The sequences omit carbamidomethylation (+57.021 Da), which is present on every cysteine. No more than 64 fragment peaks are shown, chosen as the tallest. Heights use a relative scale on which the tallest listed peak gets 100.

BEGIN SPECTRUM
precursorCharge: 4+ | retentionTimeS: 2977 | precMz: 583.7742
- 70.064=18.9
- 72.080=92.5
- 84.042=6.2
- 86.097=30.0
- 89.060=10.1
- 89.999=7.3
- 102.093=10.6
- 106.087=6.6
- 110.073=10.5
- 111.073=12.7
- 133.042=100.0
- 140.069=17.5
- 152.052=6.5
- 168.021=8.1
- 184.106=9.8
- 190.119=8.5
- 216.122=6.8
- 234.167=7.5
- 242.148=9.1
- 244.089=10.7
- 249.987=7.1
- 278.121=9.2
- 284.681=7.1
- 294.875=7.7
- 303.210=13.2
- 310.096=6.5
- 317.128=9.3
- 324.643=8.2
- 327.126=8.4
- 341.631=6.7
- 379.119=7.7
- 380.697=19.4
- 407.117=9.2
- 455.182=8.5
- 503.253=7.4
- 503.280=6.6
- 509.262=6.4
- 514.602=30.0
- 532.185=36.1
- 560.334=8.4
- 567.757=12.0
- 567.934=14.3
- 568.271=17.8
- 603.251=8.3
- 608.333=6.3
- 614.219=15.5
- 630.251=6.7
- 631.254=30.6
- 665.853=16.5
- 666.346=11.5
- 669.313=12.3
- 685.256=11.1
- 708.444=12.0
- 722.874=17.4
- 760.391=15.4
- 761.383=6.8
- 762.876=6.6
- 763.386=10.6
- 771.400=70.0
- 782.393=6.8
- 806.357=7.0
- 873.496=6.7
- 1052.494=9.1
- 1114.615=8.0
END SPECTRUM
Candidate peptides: {"QCENVCPNDTIQIVQDDKR": "99%"}
Modified residues: only the fixed ones; Formula: C93H154N30O36S2; Calculated monoisotopic mass: 2331.0583 Da; Precursor mass error: +4.0 ppm; Explained intensity: 57%; Source protein: (4Fe-4S)-binding protein (nuoI, I3R388); Location: 52-70; Organism: Haloferax mediterranei; Precursor neutral mass: 2331.068 Da; Stretches of unproven order: Q1-N4, I11-I13, V14-D17, K18-R19
Fragment assignments:
70.064,Imm-P
72.080,Imm-V
86.097,Imm-L/I
133.042,Imm-C(cam)
242.148,int IQ
303.210,y2+
380.697,y6++
514.602,y13+++
532.185,b4+
603.251,a5+
608.333,y10++
614.219,b5-NH3+
631.254,b5+
665.853,y11++
722.874,y12++
760.391,y6+
762.876,y13-NH3++
771.400,y13++
1114.615,y9+

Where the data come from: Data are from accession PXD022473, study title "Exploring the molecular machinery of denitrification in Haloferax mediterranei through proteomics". Sample origin: Haloferax mediterranei ATCC 33500. Sample conditions: strain: R-4 (ATCC 33500); material: membrane fraction (detergent micelles); genotype: wild type; treatment: anaerobic with 50 mM nitrate (denitrifying); time: 6 days anaerobic incubation; medium: 20% salt water with 0.5% yeast extract; extract: Triton X-100 solubilised membrane proteins; method: reversed-phase peptide LC, positive ESI QTOF, Auto MS/MS. Digestion: trypsin. MS/MS fragmentation: CID.